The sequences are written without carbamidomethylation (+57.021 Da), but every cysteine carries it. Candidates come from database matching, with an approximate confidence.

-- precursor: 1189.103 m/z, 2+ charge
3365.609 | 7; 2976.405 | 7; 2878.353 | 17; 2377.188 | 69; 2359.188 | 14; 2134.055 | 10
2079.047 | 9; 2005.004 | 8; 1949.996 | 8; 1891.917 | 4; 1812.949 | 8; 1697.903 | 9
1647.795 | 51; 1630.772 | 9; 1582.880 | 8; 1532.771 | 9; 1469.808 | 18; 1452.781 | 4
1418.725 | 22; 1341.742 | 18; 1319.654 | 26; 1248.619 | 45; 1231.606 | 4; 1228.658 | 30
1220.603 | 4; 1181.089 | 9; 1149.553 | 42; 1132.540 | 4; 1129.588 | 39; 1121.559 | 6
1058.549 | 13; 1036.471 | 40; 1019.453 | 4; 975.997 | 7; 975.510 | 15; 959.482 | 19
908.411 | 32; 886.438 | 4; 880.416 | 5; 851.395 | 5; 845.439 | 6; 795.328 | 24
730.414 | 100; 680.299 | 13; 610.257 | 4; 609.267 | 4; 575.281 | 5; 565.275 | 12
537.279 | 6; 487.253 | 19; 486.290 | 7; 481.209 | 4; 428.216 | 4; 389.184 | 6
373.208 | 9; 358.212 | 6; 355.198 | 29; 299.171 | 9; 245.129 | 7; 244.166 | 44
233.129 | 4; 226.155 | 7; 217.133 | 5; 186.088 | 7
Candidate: NAIEHDDIQIVAVNDPFIEPK
Confidence in the match: 0.99
Runners-up: nothing close
Mods: none
Calculated mass: 2376.1961 Da
Explained intensity: 83%
Cleavages seen: 17 of 20
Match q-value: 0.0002
Species: Sordaria macrospora
Assignments:
244.166: y(2)
373.208: y(3)
486.290: y(4)
730.414: y(6)
845.439: y(7)
959.482: y(8)
1058.549: y(9)
1129.588: y(10)
1228.658: y(11)
1341.742: y(12)
1469.808: y(13)
1582.880: y(14)
1697.903: y(15)
1812.949: y(16)
1949.996: y(17)
975.510: y(17)²⁺
2079.047: y(18)
186.088: b(2)
299.171: b(3)
428.216: b(4)
565.275: b(5)
680.299: b(6)
795.328: b(7)
908.411: b(8)
1036.471: b(9)
1149.553: b(10)
575.281: b(10)²⁺
1248.619: b(11)
1319.654: b(12)
1418.725: b(13)
1532.771: b(14)
1647.795: b(15)
1891.917: b(17)
2005.004: b(18)
2134.055: b(19)
226.155: y(2)-H2O
355.198: y(3)-H2O
1452.781: y(13)-NH3
1019.453: b(9)-NH3
1231.606: b(11)-NH3
1630.772: b(15)-NH3
537.279: a(5)
880.416: a(8)
1121.559: a(10)
217.133: internal-PF-CO
245.129: internal-PF
358.212: internal-PFI
487.253: internal-PFIE

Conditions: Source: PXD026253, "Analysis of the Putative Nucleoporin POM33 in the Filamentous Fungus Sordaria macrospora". Sample species: Sordaria macrospora. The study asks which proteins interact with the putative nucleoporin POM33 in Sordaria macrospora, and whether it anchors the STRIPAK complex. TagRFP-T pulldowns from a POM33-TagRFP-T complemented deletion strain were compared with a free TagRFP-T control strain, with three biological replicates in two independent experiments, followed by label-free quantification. The sample: material: mycelium; medium: biomalt maize medium (BMM), liquid; time: 3 days growth; extract: anti-TagRFP-T pulldown, in-gel tryptic digest. Digest: trypsin. Measured on Q Exactive HF. Note that fragments of known charge are reported as if singly charged.